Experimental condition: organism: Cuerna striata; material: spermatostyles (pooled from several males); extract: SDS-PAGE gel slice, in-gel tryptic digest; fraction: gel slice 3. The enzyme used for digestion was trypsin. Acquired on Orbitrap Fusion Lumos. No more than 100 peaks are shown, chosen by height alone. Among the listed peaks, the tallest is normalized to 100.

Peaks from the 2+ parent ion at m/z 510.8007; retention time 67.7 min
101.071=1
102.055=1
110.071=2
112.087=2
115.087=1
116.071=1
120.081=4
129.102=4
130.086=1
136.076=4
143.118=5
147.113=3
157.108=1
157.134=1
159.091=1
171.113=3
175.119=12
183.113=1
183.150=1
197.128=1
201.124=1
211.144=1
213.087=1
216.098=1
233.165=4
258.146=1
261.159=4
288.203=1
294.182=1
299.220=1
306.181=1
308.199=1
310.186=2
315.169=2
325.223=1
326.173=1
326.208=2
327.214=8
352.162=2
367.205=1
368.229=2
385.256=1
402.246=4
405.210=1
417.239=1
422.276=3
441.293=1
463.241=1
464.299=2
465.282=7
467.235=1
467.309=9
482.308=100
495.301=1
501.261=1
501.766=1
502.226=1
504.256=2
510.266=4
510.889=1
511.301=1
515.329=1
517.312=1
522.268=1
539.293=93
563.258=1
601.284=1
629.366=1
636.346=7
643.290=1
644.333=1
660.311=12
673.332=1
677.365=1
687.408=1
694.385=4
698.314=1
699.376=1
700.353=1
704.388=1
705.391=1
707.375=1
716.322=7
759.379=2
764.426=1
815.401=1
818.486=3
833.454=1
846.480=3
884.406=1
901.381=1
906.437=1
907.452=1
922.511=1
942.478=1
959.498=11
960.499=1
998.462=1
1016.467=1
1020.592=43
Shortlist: {"GIRPDPPLR": "99%"}
Modifications: none; Chemical formula: C45H77N15O12; Precursor error: -0.7 ppm; Intensity explained: 70%; Backbone bonds with an ion: 6 of 8; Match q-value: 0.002; From protein: Outer dense fiber protein 3 (g.15499, A0A1B6GHM7); Residues: 4-12
Identified fragments:
112.087  Imm-R-NH3
143.118  a2
157.108  y1-H2O
171.113  b2
175.119  y1
183.150  internal PL-CO
211.144  internal PL
213.087  internal PD
288.203  y2
299.220  a3
308.199  internal PPL
310.186  b3-NH3
327.214  b3
367.205  b7++
368.229  y3-NH3
385.256  y3
417.239  y7-NH3++
464.299  y4-H2O
465.282  y4-NH3
482.308  y4
511.301  a5
522.268  b5-NH3
539.293  b5
636.346  b6
677.365  y6-NH3
694.385  y6
818.486  a8
833.454  y7-NH3
846.480  b8
1020.592  parent